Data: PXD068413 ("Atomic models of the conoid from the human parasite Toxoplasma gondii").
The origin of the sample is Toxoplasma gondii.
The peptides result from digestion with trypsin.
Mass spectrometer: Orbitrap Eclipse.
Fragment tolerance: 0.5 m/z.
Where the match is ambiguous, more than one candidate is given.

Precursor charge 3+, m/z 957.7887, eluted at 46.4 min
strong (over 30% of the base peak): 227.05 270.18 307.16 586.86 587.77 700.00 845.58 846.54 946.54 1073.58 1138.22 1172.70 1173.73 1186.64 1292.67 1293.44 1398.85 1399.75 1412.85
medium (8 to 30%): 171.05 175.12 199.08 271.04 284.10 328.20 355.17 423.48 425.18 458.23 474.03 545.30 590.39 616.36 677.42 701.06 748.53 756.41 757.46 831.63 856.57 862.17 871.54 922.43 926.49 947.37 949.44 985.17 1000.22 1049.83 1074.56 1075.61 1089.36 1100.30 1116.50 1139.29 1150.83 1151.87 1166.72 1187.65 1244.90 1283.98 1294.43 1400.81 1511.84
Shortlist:
- TSVPGEASSSPTGSDLPEPETPASASEKR, probability 0.99
Modifications: none
Monoisotopic mass: 2870.3418 Da
Mass error: +0.9 ppm
Intensity explained: 49%
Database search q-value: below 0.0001
Measured neutral mass: 2870.344 Da
Residues whose order the peaks leave open: T1-V3, P4-S10, P11-D15, P17-E18, A25-K28
Marked peaks:
m/z 1172.70: y11
m/z 845.58: y8
m/z 586.86: y11^2+
m/z 1398.85: y13
m/z 1173.73: y11 M+1
m/z 1292.67: y26^2+
m/z 946.54: y9
m/z 1399.75: y13 M+1
m/z 1073.58: a12
m/z 700.00: y13^2+
m/z 846.54: y8 M+1
m/z 270.18: b3-H2O
m/z 677.42: y6
m/z 423.48: y8^2+
m/z 862.17: y26^3+
m/z 985.17: y19^2+
m/z 474.03: y9^2+
m/z 947.37: y9 M+1
m/z 1075.61: y10
m/z 175.12: y1
m/z 748.53: y7
m/z 756.41: y14^2+
m/z 590.39: y5
m/z 1511.84: y14